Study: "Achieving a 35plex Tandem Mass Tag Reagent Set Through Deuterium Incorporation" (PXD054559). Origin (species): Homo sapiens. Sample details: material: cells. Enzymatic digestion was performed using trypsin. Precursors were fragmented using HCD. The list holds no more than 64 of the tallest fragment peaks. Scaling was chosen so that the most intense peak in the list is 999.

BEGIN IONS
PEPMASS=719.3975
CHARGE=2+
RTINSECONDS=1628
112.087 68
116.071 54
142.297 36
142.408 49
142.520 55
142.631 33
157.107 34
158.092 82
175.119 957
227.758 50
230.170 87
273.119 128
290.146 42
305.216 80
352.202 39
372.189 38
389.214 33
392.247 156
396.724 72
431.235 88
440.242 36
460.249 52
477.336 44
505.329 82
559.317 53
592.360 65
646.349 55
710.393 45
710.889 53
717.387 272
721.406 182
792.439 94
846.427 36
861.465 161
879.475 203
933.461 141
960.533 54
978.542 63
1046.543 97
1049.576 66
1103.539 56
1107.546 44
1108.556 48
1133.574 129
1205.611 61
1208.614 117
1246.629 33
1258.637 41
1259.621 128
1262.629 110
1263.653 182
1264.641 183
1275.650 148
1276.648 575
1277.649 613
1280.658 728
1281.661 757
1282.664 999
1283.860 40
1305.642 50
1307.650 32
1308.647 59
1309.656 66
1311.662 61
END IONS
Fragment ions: 112.087: immonium R-NH3; 157.107: y1-H2O; 158.092: y1-NH3; 175.119: y1; 273.119: y2-NH3; 290.146: y2; 305.216: whole tag; 372.189: y3-NH3; 389.214: y3; 392.247: b1; 460.249: y4; 477.336: a2; 505.329: b2; 559.317: y5; 592.360: b3; 646.349: y6; 710.393: p-H2O 2+; 710.889: p-NH3 2+; 717.387: y7; 721.406: b4; 792.439: b5; 846.427: y8; 861.465: b6-H2O; 879.475: b6; 933.461: y9; 960.533: b7-H2O; 978.542: b7; 1046.543: y10; 1049.576: b8
Proposed peptide: (tmtpro)-SLSEASVAVDR
Match confidence: high, 99%
Formula: C54[13C]7H105N15[15N]2O22; Theoretical neutral mass: 1436.7796 Da; Share of listed intensity explained: 37%; Bond coverage: 10 of 10; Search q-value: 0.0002; Organism: Homo sapiens; Precursor neutral mass: 1436.780 Da; Residues the ladder does not order: none